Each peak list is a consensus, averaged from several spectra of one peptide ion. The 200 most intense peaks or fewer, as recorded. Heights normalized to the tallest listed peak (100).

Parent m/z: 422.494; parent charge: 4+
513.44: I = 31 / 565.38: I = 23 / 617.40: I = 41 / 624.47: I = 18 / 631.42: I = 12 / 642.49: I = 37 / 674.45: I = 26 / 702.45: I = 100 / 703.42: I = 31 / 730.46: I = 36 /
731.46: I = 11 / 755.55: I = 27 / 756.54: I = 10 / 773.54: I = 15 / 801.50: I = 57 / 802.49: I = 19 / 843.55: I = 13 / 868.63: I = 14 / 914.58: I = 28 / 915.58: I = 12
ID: ALNEHHVLLEGTLLK
P(correct): 90%
Modified residues: none; Formula: C76H127N21O22; Calculated monoisotopic mass: 1685.9465 Da; Protein's organism: Zea mays; Order not fixed by the main ion series: A1-H5, L9-K15
Explained peaks: y7+ at 773.54 | b5+ at 565.38 | b6+ at 702.45 | b7+ at 801.50 | b8+ at 914.58 | y5-H2O+ at 513.44 | y6-H2O+ at 642.49 | y7-H2O+ at 755.55 | y8-H2O+ at 868.63 | a6+ at 674.45 | b6+ M+1 at 703.42 | y7-H2O+ M+1 at 756.54 | b7+ M+1 at 802.49 | b8+ M+1 at 915.58

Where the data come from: Sample origin: Zea mays. Precursors were fragmented using HCD. Fragment m/z values are accurate only to about 0.5.